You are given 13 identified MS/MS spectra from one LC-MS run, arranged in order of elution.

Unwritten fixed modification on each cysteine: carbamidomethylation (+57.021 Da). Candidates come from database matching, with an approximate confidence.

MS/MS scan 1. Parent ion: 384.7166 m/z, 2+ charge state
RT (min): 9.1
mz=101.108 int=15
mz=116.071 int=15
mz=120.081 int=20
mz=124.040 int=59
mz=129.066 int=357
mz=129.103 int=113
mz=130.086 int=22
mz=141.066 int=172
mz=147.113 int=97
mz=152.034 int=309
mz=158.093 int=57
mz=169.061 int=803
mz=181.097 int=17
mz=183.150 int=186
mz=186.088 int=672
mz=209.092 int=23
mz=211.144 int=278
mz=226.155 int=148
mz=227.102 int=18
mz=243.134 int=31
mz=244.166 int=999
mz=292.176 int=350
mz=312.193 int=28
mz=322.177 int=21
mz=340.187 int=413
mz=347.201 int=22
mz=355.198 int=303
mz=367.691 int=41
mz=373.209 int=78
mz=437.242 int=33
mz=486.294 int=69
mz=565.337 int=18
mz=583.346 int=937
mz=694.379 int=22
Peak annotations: 147.113 y(1) | 244.166 y(2) | 373.209 y(3) | 486.294 y(4) | 583.346 y(5) | 292.176 y(5)++ | 186.088 b(2) | 129.103 y(1)-H2O | 130.086 y(1)-NH3 | 226.155 y(2)-H2O | 355.198 y(3)-H2O | 565.337 y(5)-H2O | 694.379 y(6)-NH3 | 347.201 y(6)-H2O++ | 169.061 b(2)-NH3 | 158.093 a(2) | 183.150 int(PL-CO) | 209.092 int(EP-H2O) | 211.144 int(PL) | 227.102 int(EP) | 243.134 int(LE) | 322.177 int(PLE-H2O) | 340.187 int(PLE) | 437.242 int(PLEP) | 101.108 imm(K)
Candidate: GQPLEPK
Estimated confidence: near certain, 99%
Lower-ranked matches: nothing close
Theoretical neutral mass: 767.4178 Da | Order not fixed by the main ion series: G1-Q2

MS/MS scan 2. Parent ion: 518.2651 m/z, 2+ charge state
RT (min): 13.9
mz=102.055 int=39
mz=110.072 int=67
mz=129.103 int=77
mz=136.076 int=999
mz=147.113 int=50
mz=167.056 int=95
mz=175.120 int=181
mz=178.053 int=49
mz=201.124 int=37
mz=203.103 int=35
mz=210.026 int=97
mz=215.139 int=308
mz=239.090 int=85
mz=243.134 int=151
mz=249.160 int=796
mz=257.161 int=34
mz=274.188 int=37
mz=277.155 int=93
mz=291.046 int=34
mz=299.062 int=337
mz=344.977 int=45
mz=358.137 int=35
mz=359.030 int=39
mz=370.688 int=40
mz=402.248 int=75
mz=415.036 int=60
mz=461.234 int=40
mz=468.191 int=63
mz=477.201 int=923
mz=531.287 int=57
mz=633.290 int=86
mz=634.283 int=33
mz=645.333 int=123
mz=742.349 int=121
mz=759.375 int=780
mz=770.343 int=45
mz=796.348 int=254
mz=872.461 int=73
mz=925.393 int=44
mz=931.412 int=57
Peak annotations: 175.120 y(1) | 402.248 y(3) | 759.375 y(6) | 872.461 y(7) | 277.155 b(2) | 634.283 b(5) | 742.349 y(6)-NH3 | 249.160 a(2) | 358.137 int(QND) | 136.076 imm(Y)
Candidate: YLQNDNLR
Estimated confidence: very likely, 85%
Lower-ranked matches: nothing close
Theoretical neutral mass: 1034.5145 Da | Order not fixed by the main ion series: Q3-D5, N6-L7

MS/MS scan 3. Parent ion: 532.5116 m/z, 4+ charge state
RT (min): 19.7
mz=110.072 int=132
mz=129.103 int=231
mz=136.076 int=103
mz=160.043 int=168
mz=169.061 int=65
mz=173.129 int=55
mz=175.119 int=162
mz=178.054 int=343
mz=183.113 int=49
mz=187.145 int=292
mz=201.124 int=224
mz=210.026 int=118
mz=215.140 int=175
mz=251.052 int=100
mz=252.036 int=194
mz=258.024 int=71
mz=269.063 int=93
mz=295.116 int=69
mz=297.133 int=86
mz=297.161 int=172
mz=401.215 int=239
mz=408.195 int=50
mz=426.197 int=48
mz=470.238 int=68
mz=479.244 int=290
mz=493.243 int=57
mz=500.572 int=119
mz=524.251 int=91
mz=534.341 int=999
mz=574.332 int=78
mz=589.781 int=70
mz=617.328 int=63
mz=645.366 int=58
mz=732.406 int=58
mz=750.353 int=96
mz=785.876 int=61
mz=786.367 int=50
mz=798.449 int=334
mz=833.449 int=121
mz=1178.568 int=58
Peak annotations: 175.119 y(1) | 401.215 y(3) | 1178.568 y(11) | 589.781 y(11)++ | 750.353 y(14)++ | 500.572 y(14)+++ | 785.876 y(15)++ | 524.251 y(15)+++ | 169.061 b(2)-H2O | 426.197 b(5)-H2O | 110.072 imm(H)
Candidate: EGGVTLAPSHPTHGAQADPER
Estimated confidence: very likely, 90%
Lower-ranked matches: nothing close
Theoretical neutral mass: 2126.0141 Da | Order not fixed by the main ion series: E1-L6, P8-H10, P11-D18, P19-E20

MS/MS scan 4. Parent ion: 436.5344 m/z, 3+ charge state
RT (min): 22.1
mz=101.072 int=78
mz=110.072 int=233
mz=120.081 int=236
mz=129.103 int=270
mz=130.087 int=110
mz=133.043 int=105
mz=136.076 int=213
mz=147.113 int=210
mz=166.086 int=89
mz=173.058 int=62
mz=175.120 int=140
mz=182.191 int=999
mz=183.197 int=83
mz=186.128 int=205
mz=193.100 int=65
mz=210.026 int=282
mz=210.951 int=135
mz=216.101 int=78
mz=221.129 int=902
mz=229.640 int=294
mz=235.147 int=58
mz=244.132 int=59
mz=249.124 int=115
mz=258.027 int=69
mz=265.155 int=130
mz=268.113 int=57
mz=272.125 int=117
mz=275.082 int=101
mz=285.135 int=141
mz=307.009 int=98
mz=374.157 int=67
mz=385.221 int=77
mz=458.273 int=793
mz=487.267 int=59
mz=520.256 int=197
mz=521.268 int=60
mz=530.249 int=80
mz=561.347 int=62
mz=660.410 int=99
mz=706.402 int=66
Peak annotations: 147.113 y(1) | 520.256 y(4) | 530.249 y(8)++ | 249.124 b(2) | 129.103 y(1)-H2O | 130.087 y(1)-NH3 | 221.129 a(2) | 110.072 imm(H) | 120.081 imm(F) | 133.043 imm(C(cam))
Candidate: TFHCEICNVK
Estimated confidence: very likely, 90%
Lower-ranked matches: nothing close
Theoretical neutral mass: 1306.5798 Da | Order not fixed by the main ion series: T1-F2, H3-I6, C7-V9

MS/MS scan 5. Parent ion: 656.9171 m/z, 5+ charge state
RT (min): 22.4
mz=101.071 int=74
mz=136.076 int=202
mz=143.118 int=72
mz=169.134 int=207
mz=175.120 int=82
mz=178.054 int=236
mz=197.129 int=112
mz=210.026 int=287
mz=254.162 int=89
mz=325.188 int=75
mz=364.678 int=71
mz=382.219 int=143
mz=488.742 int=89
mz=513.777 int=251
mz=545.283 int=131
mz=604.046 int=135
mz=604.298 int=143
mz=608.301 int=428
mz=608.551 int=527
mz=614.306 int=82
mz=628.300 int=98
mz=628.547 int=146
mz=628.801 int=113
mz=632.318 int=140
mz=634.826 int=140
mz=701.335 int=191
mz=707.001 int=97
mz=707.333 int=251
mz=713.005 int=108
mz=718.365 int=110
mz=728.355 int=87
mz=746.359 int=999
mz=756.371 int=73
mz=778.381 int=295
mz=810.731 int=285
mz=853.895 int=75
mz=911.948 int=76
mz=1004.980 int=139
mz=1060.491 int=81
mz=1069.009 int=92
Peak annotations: 175.120 y(1) | 513.777 y(10)++ | 634.826 y(12)++ | 254.162 b(2) | 382.219 b(3) | 545.283 b(4) | 632.318 b(5) | 746.359 b(6) | 614.306 b(5)-H2O | 728.355 b(6)-H2O | 364.678 b(6)-H2O++ | 604.298 b(11)-NH3++ | 718.365 a(6) | 325.188 int(PVQ) | 608.301 int(PPVQGE) | 101.071 imm(Q) | 136.076 imm(Y)
Candidate: RPQYSNPPVQGEVMENADNQGAGEQGRPVR
Estimated confidence: very likely, 90%
Lower-ranked matches: nothing close
Theoretical neutral mass: 3279.5439 Da | Order not fixed by the main ion series: R1-P2, P7-D18, N19-Q20, G21-V29

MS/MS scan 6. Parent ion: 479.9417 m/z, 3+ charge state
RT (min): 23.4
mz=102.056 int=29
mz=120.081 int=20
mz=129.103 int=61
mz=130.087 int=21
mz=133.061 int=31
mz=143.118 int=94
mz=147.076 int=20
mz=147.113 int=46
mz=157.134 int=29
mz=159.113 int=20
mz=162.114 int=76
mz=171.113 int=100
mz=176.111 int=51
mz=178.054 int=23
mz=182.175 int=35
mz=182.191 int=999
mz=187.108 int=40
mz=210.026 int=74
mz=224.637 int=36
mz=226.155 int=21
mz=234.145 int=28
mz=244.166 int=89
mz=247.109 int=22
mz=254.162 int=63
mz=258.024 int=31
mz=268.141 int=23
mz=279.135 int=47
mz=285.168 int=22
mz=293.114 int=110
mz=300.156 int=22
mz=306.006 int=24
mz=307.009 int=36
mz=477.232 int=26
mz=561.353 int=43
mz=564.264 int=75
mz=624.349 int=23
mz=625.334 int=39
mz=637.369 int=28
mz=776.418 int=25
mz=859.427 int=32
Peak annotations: 147.113 y(1) | 244.166 y(2) | 776.418 y(8) | 254.162 b(2) | 176.111 b(3)++ | 224.637 b(4)++ | 561.353 b(5) | 129.103 y(1)-H2O | 130.087 y(1)-NH3 | 226.155 y(2)-H2O
Candidate: RPPPLTSSSGTLPK
Estimated confidence: very likely, 90%
Lower-ranked matches: nothing close
Theoretical neutral mass: 1436.7987 Da | Order not fixed by the main ion series: R1-P2, S7-L12

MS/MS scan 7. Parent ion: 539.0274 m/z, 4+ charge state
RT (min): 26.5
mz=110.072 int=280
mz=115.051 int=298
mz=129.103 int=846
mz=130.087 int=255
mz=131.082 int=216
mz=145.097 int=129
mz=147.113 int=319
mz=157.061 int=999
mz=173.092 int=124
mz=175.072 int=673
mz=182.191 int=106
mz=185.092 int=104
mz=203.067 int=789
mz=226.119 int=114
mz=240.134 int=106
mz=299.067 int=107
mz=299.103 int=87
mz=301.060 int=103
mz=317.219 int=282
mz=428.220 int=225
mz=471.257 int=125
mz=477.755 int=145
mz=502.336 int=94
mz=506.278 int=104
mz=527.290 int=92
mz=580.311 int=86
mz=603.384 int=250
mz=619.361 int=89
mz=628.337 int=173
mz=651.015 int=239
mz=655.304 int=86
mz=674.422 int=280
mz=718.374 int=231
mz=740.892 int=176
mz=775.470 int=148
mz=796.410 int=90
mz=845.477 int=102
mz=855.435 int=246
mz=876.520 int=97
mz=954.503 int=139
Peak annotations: 147.113 y(1) | 317.219 y(3) | 718.374 y(7) | 855.435 y(8) | 428.220 y(8)++ | 954.503 y(9) | 477.755 y(9)++ | 527.290 y(10)++ | 628.337 y(12)++ | 740.892 y(14)++ | 651.015 y(19)+++ | 203.067 b(2) | 129.103 y(1)-H2O | 130.087 y(1)-NH3 | 796.410 y(15)-H2O++ | 299.103 b(4)-H2O | 655.304 b(7)-H2O | 175.072 a(2) | 115.051 int(GG) | 145.097 int(AT-CO) | 173.092 int(AT) | 226.119 int(PQ) | 110.072 imm(H)
Candidate: SDGGVKEPQTTVVHNATDGIK
Estimated confidence: very likely, 90%
Lower-ranked matches: nothing close
Theoretical neutral mass: 2152.0760 Da | Order not fixed by the main ion series: S1-D2, G3-E7, P8-Q9, N15-D18, G19-I20

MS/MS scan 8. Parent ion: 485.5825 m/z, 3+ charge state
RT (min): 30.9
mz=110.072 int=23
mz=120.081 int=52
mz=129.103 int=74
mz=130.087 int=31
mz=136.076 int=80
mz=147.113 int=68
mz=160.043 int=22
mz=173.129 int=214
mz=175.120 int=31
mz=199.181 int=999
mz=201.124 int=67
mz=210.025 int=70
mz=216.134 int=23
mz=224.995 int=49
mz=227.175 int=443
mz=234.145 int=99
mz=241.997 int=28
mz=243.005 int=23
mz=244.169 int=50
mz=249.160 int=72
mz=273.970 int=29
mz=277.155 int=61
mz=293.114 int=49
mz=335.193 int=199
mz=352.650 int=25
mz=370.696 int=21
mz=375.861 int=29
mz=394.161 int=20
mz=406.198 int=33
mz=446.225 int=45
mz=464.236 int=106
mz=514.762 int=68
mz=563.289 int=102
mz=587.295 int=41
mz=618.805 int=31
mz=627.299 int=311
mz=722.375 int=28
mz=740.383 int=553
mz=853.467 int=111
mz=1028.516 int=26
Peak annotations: 175.120 y(1) | 587.295 y(4) | 1028.516 y(8) | 514.762 y(8)++ | 563.289 y(9)++ | 375.861 y(9)+++ | 201.124 b(2) | 618.805 y(10)-H2O++ | 173.129 a(2)
Candidate: SLEPPSEKPWER
Estimated confidence: very likely, 90%
Lower-ranked matches: nothing close
Theoretical neutral mass: 1453.7201 Da | Order not fixed by the main ion series: S1-L2, P5-K8, P9-E11

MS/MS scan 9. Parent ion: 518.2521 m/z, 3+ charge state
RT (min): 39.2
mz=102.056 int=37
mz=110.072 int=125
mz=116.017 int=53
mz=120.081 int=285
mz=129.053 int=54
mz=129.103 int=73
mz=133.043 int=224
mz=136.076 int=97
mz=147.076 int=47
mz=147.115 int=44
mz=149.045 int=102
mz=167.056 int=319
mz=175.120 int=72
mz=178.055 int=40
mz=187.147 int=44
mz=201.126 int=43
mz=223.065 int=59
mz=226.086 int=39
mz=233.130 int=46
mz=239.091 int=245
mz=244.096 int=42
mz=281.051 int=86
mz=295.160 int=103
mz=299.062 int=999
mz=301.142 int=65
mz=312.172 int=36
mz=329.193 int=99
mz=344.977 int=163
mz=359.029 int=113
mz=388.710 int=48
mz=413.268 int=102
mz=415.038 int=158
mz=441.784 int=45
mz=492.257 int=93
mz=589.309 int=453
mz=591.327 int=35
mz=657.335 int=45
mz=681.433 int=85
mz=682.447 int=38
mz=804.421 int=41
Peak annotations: 175.120 y(1) | 329.193 y(3) | 492.257 y(4) | 589.309 y(5) | 295.160 y(5)++ | 657.335 b(6) | 110.072 imm(H) | 120.081 imm(F) | 133.043 imm(C(cam)) | 136.076 imm(Y)
Candidate: TFHTIGFCPYGPR
Estimated confidence: very likely, 90%
Lower-ranked matches: nothing close
Theoretical neutral mass: 1551.7293 Da | Order not fixed by the main ion series: T1-G6, F7-C8, G11-P12

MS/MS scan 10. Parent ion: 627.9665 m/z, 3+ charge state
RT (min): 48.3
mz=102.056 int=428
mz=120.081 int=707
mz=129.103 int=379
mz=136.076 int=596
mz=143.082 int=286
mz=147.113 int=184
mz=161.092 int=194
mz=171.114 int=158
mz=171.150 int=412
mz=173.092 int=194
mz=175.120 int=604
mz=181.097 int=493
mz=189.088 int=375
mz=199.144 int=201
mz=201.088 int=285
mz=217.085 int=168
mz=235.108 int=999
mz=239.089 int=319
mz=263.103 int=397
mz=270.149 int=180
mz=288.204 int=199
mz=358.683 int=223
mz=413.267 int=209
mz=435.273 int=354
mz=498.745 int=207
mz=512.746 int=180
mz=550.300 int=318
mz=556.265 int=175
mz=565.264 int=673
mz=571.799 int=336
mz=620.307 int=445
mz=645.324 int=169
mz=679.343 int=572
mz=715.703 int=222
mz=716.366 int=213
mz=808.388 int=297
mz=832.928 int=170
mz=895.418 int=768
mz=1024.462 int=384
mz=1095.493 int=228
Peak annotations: 175.120 y(1) | 288.204 y(2) | 435.273 y(3) | 550.300 y(4) | 679.343 y(5) | 808.388 y(6) | 895.418 y(7) | 1024.462 y(8) | 1095.493 y(9) | 189.088 b(2) | 645.324 b(7) | 716.366 b(8) | 270.149 b(3)-H2O | 161.092 a(2) | 143.082 int(AA) | 173.092 int(AE-CO) | 201.088 int(AE) | 217.085 int(ES) | 235.108 int(DF-CO) | 263.103 int(DF) | 102.056 imm(E) | 120.081 imm(F)
Candidate: TSVSQAAAAAESEEDFLR
Estimated confidence: near certain, 99%
Lower-ranked matches: nothing close
Theoretical neutral mass: 1880.8752 Da | Order not fixed by the main ion series: T1-S2, V3-A7

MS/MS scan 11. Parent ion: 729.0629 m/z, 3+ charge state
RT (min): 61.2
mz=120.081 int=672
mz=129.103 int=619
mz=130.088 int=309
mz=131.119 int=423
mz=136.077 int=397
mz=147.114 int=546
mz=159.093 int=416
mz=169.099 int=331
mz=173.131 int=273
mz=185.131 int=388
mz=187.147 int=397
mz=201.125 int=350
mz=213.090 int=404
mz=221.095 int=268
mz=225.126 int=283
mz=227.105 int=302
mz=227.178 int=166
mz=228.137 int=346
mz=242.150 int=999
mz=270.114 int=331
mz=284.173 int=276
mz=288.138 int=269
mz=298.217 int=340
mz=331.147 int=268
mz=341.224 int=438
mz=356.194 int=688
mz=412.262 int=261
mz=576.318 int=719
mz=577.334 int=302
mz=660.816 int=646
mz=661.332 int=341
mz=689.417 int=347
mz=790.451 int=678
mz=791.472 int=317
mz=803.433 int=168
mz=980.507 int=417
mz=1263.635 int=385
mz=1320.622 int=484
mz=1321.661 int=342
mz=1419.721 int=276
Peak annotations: 147.114 y(1) | 284.173 y(2) | 1320.622 y(12) | 660.816 y(12)++ | 242.150 b(2) | 356.194 b(3) | 129.103 y(1)-H2O | 130.088 y(1)-NH3 | 225.126 b(2)-NH3 | 120.081 imm(F) | 136.077 imm(Y)
Candidate: IQNLLALVGPDAGEVTYFHK
Estimated confidence: very likely, 90%
Lower-ranked matches: nothing close
Theoretical neutral mass: 2184.1579 Da | Order not fixed by the main ion series: I1-Q2, L4-V8, G9-F18

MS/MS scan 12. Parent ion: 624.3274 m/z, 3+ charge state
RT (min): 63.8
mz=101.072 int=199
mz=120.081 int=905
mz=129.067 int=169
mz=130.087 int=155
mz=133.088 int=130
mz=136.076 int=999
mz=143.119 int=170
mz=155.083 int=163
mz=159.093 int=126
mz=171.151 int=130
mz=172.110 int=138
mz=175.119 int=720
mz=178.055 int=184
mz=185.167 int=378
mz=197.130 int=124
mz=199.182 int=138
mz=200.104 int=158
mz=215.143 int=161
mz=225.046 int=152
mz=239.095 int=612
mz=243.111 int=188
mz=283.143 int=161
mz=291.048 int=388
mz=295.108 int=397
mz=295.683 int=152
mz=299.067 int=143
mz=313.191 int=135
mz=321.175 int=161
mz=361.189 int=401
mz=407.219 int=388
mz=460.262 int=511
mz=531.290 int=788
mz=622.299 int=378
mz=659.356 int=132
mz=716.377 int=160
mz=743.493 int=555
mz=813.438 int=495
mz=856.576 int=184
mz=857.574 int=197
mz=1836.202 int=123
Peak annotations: 175.119 y(1) | 361.189 y(3) | 531.290 y(5) | 659.356 y(6) | 716.377 y(7) | 813.438 y(8) | 407.219 y(8)++ | 129.067 b(2) | 200.104 b(3) | 313.191 b(4) | 460.262 b(5) | 321.175 y(6)-H2O++ | 101.072 a(2) | 172.110 a(3) | 155.083 int(PG) | 283.143 int(PGQ) | 120.081 imm(F)
Candidate: AGALFQLLEDPGQAVADR
Estimated confidence: near certain, 99%
Lower-ranked matches: nothing close
Theoretical neutral mass: 1869.9585 Da | Order not fixed by the main ion series: A1-G2, Q6-D10, A14-V15, A16-D17

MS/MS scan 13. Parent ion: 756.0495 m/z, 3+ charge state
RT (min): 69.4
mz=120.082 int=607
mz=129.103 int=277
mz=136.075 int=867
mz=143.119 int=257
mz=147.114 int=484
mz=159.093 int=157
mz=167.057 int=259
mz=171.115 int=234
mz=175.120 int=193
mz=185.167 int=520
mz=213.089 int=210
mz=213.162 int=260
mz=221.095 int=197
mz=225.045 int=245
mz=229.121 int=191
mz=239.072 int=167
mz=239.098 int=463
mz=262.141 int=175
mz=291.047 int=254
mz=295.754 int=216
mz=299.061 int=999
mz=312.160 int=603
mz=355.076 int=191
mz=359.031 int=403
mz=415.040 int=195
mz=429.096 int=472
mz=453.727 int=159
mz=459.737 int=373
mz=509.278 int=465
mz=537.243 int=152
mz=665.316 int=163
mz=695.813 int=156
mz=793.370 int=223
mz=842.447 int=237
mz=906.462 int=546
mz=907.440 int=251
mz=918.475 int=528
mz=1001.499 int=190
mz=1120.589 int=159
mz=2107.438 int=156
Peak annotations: 147.114 y(1) | 262.141 y(2) | 537.243 y(4) | 793.370 y(6) | 906.462 y(7) | 453.727 y(7)++ | 1120.589 y(9) | 918.475 b(8) | 129.103 y(1)-H2O | 842.447 y(7)-CH4SO | 221.095 a(2)
Candidate: TM(+15.99)QDITLVVETLLQQM(+15.99)QDK
Estimated confidence: very likely, 90%
Lower-ranked matches: nothing close
Theoretical neutral mass: 2265.1232 Da | Order not fixed by the main ion series: T1-V8, V9-E10, T11-L12, M16-Q17

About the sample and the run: The sample originates from Mus musculus. The study asks which proteins interact with the noncanonical Wnt receptor Ror2, and how this changes after Wnt5a stimulation, to find regulators of Wnt signaling homeostasis in neurodevelopment. Ror2 was immunoprecipitated from mouse material treated with vehicle or Wnt5a for 2 h, with IgG immunoprecipitation as control. Each gel lane was split into two MS runs. Recorded for this sample: extract: Ror2 immunoprecipitation; treatment: vehicle; method: nanoLC-MS/MS, Q Exactive, data-dependent HCD. The digest was prepared with trypsin.